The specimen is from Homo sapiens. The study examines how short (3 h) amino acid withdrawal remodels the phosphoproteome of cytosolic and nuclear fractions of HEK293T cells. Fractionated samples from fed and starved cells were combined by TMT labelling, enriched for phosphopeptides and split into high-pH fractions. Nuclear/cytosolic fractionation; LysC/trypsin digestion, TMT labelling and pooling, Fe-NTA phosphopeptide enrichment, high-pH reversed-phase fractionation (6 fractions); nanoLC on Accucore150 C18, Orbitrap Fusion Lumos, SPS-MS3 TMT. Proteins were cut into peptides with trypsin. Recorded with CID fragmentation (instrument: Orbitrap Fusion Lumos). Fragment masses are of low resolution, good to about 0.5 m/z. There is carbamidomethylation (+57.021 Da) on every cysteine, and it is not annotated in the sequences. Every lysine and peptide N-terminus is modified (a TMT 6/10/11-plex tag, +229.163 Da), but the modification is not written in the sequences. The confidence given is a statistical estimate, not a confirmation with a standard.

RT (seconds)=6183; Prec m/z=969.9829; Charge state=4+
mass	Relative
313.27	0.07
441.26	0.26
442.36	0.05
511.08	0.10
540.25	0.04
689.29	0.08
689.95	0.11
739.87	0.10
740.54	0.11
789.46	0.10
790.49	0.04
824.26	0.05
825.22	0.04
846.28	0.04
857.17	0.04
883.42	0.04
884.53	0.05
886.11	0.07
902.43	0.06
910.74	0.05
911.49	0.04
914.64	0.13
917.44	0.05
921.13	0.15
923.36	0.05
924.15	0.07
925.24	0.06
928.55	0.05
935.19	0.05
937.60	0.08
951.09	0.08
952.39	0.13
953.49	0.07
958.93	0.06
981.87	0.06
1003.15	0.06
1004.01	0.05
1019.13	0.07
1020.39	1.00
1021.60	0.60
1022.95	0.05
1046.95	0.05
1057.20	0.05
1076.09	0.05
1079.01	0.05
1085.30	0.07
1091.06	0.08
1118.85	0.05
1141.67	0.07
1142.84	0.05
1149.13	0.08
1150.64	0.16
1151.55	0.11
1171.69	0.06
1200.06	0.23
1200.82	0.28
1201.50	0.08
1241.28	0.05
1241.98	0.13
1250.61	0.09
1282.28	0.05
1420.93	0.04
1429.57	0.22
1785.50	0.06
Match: FFTTGSDSESESS(ph)LSGEELVTKPVGGNYGK (less likely) or FFTTGSDSESES(ph)SLSGEELVTKPVGGNYGK (less likely) or FFTTGSDSES(ph)ESSLSGEELVTKPVGGNYGK (less likely) or FFTTGSDSESESSLS(ph)GEELVTKPVGGNYGK (less likely)
Same sequence; the site is what is uncertain.
Neutral mass: 3875.902 Da
Assignments, taking the likeliest candidate: y(6) (824.26), y(7) (923.36), y(8) (1020.39), y(8)^2 (511.08), y(10)^2 (739.87), y(11)^2 (789.46), y(13)^2 (910.74), y(16)^2 (1046.95), b(19)^2 (1150.64), b(20)^2 (1200.06), b(21)^2 (1250.61), b(22)^2 (1429.57), b(19)-18^2 (1141.67), b(21)-18^2 or b(21)-17^2 (1241.98)